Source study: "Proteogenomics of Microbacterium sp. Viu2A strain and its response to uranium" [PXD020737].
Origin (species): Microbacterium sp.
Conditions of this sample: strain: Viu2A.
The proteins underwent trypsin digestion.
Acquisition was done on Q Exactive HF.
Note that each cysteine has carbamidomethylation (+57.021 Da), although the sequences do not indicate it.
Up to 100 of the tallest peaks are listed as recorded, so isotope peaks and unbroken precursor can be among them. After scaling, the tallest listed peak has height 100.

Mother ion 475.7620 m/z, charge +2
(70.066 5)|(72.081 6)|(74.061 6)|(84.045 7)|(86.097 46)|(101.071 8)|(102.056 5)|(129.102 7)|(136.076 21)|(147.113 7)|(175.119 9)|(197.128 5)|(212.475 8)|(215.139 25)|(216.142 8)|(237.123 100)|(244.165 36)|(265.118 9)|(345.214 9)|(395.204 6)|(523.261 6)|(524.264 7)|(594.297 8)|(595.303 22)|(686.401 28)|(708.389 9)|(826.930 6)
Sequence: TYEVLTPK [0.95]
PTMs: none; Error: -2.7 ppm; Matched intensity: 79%; Bond coverage: 4 of 7; Order taken from the database: T1-Y2, E3-L5
Interpreted peaks: {"237.123": "a2", "86.097": "Imm-L/I", "244.165": "y2", "686.401": "y6", "215.139": "internal-LT", "136.076": "Imm-Y", "265.118": "b2", "345.214": "y3", "216.142": "internal-LT isotope", "129.102": "y1-H2O", "84.045": "Imm-E-H2O", "147.113": "y1", "74.061": "a1", "72.081": "Imm-V", "102.056": "Imm-E", "70.066": "Imm-P", "197.128": "internal-LT-H2O"}